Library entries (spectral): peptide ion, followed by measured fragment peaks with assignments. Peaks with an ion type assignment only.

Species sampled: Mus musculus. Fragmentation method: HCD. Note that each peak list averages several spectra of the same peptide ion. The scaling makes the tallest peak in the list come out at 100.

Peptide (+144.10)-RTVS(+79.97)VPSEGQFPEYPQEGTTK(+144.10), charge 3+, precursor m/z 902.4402
101.072	6	immonium Q
120.081	41	immonium F
136.076	14	immonium Y
145.109	12	intact tag
199.108	14	int PE-CO
226.119	18	int PQ
227.103	56	int PE
291.217	29	y1
355.163	6	int PQE
374.171	5	int FPE
390.167	29	int PEY
392.264	22	y2
452.747	39	y7²⁺
491.776	5	b8-H3PO4²⁺
493.315	5	y3
499.218	12	int PSEGQ
501.329	5	b3
534.278	17	y8²⁺
550.335	43	y4
570.343	26	b4-H3PO4
584.318	41	b10-H3PO4²⁺
633.305	13	b10²⁺
646.288	5	int PSEGQF
647.323	15	y10²⁺
657.852	15	b11-H3PO4²⁺
669.419	58	b5-H3PO4
679.376	20	y5
720.865	21	y11²⁺
767.387	6	b5
770.895	19	b13-H3PO4²⁺
790.412	12	y6-NH3
807.430	7	y6
864.439	6	b6
904.489	100	y7
1067.542	15	y8
1167.618	12	b10-H3PO4
1265.599	5	b10
1293.646	23	y10
1314.696	15	b11-H3PO4
1315.690	17	b11-H3PO4 iso1
Est. probability: 85%
Alternative assignments: (+144.10)-RTVSVPS(+79.97)EGQFPEYPQEGTTK(+144.10) [10%]

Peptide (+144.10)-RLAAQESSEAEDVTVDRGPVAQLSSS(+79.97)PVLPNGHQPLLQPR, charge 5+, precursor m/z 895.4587
101.071	7	immonium Q
102.055	12	immonium E
169.133	6	int PV-CO
197.128	12	int PV
200.103	6	int AQ
272.172	21	y2
342.719	13	b5²⁺
400.228	13	y3
407.238	21	b6²⁺
441.750	7	b7-H2O²⁺
450.754	32	b7²⁺
476.259	6	int HQPL
485.264	19	b8-H2O²⁺
494.270	15	b8²⁺
523.300	6	y9²⁺
549.787	27	b9-H2O²⁺
558.791	50	b9²⁺
594.311	48	b10²⁺
620.336	12	y11-NH3²⁺
628.846	93	y11²⁺
658.832	32	b11²⁺
684.428	6	b5
685.388	48	y12²⁺
716.345	100	b12²⁺
723.451	81	y6
752.378	13	b20³⁺
765.876	24	b13²⁺
783.448	56	y14²⁺
813.462	13	b6
816.396	10	b14²⁺
817.965	8	y15-H3PO4²⁺
818.455	10	y15-H3PO4²⁺ iso1
851.504	18	y7
861.470	14	y16-H3PO4²⁺
953.976	13	y17²⁺
987.532	6	b8
1116.567	12	b9
1227.621	27	b22²⁺
1256.690	60	y11
Est. probability: 90%

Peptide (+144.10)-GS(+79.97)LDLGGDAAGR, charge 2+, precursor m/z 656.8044
112.087	5	immonium R-NH3
145.109	10	intact tag
158.092	9	y1-NH3
174.136	19	a1
175.119	19	y1
202.131	20	b1
215.114	7	y2-NH3
232.141	6	y2
271.153	32	b2-H3PO4
286.153	4	y3-NH3
303.177	4	y3
357.187	2	y4-NH3
369.130	3	b2
374.214	57	y4
384.237	24	b3-H3PO4
499.265	48	b4-H3PO4
546.261	5	y6
597.240	11	b4
603.284	26	y7
607.817	100	prec-H3PO4²⁺
612.348	7	b5-H3PO4
669.370	5	b6-H3PO4
716.369	48	y8
831.396	21	y9
841.416	16	b8-H3PO4
912.455	4	b9-H3PO4
939.402	2	b8
944.481	10	y10
983.492	2	b10-H3PO4
1013.502	16	y11-H3PO4
Est. probability: 99%